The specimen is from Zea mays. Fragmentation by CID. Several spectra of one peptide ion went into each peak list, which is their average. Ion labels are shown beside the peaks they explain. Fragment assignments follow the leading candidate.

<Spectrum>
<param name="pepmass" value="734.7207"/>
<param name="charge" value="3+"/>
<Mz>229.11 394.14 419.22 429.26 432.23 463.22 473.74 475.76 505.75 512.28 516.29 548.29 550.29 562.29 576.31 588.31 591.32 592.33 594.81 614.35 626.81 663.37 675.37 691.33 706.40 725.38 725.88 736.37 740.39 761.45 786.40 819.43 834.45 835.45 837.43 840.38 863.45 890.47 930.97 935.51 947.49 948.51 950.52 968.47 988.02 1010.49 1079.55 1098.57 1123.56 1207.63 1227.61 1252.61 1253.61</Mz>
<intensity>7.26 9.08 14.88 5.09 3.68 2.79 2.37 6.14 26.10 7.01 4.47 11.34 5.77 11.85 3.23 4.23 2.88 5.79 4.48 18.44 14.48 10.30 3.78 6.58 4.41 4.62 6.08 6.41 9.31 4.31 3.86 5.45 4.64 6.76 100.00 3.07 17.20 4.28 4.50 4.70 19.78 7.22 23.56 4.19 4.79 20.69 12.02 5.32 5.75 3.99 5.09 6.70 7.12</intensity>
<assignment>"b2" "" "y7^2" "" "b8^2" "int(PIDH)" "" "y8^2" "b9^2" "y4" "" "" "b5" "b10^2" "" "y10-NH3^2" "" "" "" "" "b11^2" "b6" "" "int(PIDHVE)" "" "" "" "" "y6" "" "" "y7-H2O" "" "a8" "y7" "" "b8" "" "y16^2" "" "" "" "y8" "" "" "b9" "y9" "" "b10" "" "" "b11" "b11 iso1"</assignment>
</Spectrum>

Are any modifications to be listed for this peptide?
Yes. Modification entry: oxidation on M9.

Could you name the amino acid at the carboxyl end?
That is lysine (K).

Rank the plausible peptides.
VEIAHIAEM[Oxidation]IELPIDHVEK, probability 0.99

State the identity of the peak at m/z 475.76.
m/z 475.76 = y8^2; the last 8 residues (LPIDHVEK), charge 2+.